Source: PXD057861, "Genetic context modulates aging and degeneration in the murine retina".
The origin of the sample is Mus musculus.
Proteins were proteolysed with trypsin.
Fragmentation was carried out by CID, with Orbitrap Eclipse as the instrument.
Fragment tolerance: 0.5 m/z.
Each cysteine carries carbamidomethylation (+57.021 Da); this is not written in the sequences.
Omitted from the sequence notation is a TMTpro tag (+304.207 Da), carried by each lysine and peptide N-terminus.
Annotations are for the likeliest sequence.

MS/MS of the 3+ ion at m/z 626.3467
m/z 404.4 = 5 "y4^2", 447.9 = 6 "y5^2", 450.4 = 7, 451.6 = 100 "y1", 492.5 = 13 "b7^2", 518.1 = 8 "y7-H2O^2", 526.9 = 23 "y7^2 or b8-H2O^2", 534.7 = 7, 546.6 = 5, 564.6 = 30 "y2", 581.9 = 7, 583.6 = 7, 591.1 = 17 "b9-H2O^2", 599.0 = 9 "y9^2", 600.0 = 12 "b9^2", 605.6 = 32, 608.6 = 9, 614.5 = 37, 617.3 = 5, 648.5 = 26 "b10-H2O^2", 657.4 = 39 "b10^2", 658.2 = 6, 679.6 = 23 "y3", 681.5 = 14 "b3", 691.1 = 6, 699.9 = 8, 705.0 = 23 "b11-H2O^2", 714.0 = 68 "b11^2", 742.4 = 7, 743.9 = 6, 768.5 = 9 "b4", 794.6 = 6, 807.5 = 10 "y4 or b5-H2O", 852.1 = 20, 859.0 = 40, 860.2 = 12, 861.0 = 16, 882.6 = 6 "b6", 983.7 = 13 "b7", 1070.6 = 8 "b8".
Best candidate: QTFSGGTSQDIK, probability 99%
Mods: only the fixed ones; Formula: C69[13C]14H135N17[15N]4O27; Theoretical neutral mass: 1876.0187 Da; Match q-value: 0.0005; Source protein: Thyroid hormone receptor-associated protein 3 (Thrap3, Q569Z6); Position in protein: 204-215; Species: Mus musculus; Specificity: one end was not made by the enzyme